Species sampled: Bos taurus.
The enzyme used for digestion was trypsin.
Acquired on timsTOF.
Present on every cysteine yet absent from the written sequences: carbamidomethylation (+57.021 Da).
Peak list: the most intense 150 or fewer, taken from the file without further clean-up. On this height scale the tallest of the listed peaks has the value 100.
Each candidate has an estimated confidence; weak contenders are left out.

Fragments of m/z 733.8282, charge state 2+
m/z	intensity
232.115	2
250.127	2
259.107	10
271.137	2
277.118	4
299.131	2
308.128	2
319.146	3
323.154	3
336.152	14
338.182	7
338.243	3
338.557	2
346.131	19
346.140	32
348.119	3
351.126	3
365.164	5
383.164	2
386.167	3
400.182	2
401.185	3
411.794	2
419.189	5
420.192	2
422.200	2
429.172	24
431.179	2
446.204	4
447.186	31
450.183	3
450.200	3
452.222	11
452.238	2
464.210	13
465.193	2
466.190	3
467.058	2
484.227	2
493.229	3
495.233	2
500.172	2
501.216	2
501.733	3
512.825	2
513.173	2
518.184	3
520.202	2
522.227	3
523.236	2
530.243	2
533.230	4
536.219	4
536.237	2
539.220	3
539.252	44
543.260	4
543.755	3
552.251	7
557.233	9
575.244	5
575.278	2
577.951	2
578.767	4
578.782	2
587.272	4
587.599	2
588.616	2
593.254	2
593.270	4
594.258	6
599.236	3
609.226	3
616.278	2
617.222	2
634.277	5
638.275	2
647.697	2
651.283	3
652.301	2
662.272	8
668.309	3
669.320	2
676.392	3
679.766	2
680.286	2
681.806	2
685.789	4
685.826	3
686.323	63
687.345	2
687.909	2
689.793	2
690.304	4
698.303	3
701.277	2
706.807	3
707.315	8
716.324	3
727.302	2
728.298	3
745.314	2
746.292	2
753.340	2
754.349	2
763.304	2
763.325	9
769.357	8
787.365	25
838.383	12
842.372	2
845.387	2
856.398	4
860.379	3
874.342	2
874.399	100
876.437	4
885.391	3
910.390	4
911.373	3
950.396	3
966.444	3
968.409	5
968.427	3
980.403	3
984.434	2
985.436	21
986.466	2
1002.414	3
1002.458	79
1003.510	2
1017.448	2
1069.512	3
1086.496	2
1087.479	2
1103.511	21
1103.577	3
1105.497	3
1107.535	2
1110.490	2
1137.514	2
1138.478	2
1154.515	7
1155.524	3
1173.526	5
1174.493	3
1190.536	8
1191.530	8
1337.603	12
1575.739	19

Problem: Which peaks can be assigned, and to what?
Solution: 338.182 -> y2, 452.222 -> y3, 539.252 -> y4, 686.323 -> y5, 787.365 -> y6, 874.399 -> y7, 1002.458 -> y8, 501.733 -> y8^2+, 1103.511 -> y9, 552.251 -> y9^2+, 1190.536 -> y10, 1337.603 -> y11, 277.118 -> b2, 465.193 -> b4, 593.254 -> b5, 680.286 -> b6, 522.227 -> y4-NH3, 668.309 -> y5-H2O, 769.357 -> y6-H2O, 856.398 -> y7-H2O, 984.434 -> y8-H2O, 985.436 -> y8-NH3, 1173.526 -> y10-NH3, 259.107 -> b2-H2O, 346.140 -> b3-H2O, 447.186 -> b4-H2O, 575.244 -> b5-H2O, 662.272 -> b6-H2O, 763.325 -> b7-H2O, 910.390 -> b8-H2O, 911.373 -> b8-NH3, 336.152 -> a3, 464.210 -> internal-FSTQ, 1191.530 -> y10 isotope

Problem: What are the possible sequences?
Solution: [Acetyl]-SFSTQSTFSNYR
Probability: 99%

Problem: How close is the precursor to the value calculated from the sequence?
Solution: We calculate m/z 733.8310, so the error is -3.8 ppm.